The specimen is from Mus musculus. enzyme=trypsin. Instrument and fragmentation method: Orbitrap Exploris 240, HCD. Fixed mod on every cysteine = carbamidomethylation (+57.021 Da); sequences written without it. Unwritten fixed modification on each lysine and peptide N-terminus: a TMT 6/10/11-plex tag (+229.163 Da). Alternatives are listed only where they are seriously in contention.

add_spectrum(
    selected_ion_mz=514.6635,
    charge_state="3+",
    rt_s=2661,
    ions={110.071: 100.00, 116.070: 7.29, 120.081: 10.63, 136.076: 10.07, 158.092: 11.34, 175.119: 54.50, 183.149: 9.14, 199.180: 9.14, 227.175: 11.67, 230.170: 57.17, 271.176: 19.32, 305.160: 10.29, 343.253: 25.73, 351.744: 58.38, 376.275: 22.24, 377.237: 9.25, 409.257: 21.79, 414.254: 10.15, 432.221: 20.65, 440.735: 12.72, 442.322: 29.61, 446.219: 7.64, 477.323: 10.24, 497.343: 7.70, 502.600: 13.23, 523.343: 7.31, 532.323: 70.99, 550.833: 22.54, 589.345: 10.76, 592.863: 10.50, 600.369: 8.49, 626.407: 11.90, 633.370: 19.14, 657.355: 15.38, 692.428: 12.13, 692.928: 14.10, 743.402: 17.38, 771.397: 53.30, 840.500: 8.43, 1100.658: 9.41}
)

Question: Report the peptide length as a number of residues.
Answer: 10 residues in total.

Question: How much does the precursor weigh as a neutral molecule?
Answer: 1540.969 Da, obtained as 3 × (m/z − 1.00728).

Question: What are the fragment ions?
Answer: 376.275 = y1+ +K, 351.744 = y4++ +GIR, 409.257 = y5++ +N[Deamidated], 1100.658 = y8+ +PSV, 550.833 = y8++, 600.369 = y9++ +V, 343.253 = b1+ +L, 442.322 = b2+ +V, 626.407 = b4+ +PS, 840.500 = b6+ +VN[Deamidated], 230.170 = intact tag

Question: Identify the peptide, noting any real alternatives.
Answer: LVPSVN[Deamidated]GIRK - confident, 99%

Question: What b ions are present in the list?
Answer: b1, b2, b4 and b6.

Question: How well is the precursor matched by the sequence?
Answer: Calculation gives m/z 514.6642, hence an error of -1.3 ppm.